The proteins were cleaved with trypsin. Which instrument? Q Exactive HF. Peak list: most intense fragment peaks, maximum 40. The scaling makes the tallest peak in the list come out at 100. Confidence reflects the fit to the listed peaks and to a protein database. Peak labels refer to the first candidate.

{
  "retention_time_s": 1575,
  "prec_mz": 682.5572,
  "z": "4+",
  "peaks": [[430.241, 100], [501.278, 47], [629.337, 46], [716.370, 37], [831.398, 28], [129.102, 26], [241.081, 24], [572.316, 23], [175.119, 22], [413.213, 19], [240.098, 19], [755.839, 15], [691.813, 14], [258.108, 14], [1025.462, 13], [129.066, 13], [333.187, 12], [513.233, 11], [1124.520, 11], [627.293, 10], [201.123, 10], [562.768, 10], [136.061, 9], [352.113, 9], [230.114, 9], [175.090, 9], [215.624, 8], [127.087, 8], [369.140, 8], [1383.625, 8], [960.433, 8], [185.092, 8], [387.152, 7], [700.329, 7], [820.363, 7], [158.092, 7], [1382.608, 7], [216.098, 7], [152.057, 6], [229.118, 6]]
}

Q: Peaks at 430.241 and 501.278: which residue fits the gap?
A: With a residue mass of 71.037, alanine (A) matches the gap of 71.037.

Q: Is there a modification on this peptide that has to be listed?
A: None.

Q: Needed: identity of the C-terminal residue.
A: That is arginine (R).

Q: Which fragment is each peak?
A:
  175.119 y_1+
  333.187 y_3+
  430.241 y_4+
  215.624 y_4++
  501.278 y_5+
  572.316 y_6+
  629.337 y_7+
  716.370 y_8+
  831.398 y_9+
  960.433 y_10+
  229.118 b_2+
  1025.462 b_9+
  513.233 b_9++
  1124.520 b_10+
  562.768 b_10++
  627.293 b_11++
  1382.608 b_12+
  691.813 b_12++
  755.839 b_13++
  820.363 b_14++
  158.092 y_1-NH3+
  413.213 y_4-NH3+
  201.123 a_2+
  129.066 int GA
  185.092 int PS
  216.098 int SGA
  230.114 int EQ-CO
  240.098 int EQ-H2O
  258.108 int EQ
  369.140 int EEQ-H2O
  387.152 int EEQ

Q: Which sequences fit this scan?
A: VESHEDRTAVEEQEQEDSGAAPSAR
Reliability: high

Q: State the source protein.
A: SH3 domain-containing protein (CNMCM8927_003368, A0AAN6BTM3, Aspergillus lentulus), residues 325 to 349; the same sequence is also encoded elsewhere (other genes: 2).

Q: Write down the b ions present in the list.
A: b2, b9, b10, b11, b12, b13 and b14.